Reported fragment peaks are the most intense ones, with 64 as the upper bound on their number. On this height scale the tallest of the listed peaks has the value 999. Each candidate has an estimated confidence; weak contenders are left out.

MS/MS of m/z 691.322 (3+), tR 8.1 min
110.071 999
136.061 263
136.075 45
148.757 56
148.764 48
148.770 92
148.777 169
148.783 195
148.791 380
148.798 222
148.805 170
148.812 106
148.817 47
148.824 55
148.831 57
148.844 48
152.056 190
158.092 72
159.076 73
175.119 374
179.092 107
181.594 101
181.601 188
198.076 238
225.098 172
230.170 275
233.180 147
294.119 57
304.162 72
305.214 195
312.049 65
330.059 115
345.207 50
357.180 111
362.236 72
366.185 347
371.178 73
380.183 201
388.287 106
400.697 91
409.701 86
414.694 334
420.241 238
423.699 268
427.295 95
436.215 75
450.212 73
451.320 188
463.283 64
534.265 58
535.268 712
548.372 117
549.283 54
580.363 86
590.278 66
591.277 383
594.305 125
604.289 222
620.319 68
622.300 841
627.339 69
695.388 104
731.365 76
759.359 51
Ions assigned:
451.320: y_1 +K(+304.21)
580.363: y_2 +E
695.388: y_3 +D
420.241: b_1 +(+304.21)-D
535.268: b_2 +D
622.300: b_3 +S
759.359: b_4 +H
380.183: b_4++
423.699: b_5++ +S
604.289: b_3-H2O
371.178: b_4-H2O++
414.694: b_5-H2O++
450.212: b_6-H2O++
594.305: a_3
731.365: a_4
159.076: internal SA
225.098: internal SH
110.071: imm. H
305.214: cleaved tag
Hits:
- (+304.21)-DDSHSAEDSEDEK(+304.21): firm
Cleavages seen: 8 of 12
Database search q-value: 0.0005
Protein: Nuclear ubiquitous casein and cyclin-dependent kinase substrate 1 (Nucks1, Q80XU3)
Order not fixed by the main ion series: A6-E10

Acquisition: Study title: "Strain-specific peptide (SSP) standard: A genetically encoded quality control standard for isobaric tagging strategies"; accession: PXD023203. Organism(s): Mus musculus. Conditions of this sample: material: liver; mixed channels: liver from 8 mouse strains (129S1/SvImJ, A/J, C57BL/6J, CAST/EiJ, NOD/ShiLtJ, NZO/HlLtJ, PWK/PhJ, WSB/EiJ). For digestion, trypsin was used. The measurements used Orbitrap Eclipse as the mass spectrometer and HCD for fragmentation.